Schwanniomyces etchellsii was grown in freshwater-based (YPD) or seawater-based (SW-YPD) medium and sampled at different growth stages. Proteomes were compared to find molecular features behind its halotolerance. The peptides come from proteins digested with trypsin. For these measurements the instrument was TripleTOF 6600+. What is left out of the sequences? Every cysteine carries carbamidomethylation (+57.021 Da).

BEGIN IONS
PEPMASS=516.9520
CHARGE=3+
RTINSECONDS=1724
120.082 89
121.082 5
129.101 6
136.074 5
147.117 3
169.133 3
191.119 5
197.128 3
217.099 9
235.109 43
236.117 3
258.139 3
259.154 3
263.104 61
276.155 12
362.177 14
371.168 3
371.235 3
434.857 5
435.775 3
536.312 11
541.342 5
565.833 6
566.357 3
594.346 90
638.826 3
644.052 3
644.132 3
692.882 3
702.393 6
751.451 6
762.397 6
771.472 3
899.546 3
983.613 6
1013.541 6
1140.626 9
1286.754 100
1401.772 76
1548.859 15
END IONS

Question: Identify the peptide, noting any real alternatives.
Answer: {"FDVGVRLPEFIEK": "high, 99%"}

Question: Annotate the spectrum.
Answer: 1286.754 [y11], 594.346 [y10 2+], 120.082 [Imm-F], 1401.772 [y12], 263.104 [b2], 235.109 [a2], 362.177 [b3], 276.155 [y2], 536.312 [y4], 129.101 [y1-H2O], 565.833 [y9 2+], 762.397 [y6], 1013.541 [b9], 371.235 [y3-H2O], 692.882 [y12-NH3 2+]

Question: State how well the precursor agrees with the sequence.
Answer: Calculated m/z 516.9522 implies an error of -0.4 ppm.

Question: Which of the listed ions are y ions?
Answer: y2, y4, y6, y9, y10, y11 and y12.

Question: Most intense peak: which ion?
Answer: Identity of m/z 1286.754: y11 - the last 11 residues (VGVRLPEFIEK), charge 1+.

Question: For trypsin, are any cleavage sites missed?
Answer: 1 altogether: after R6.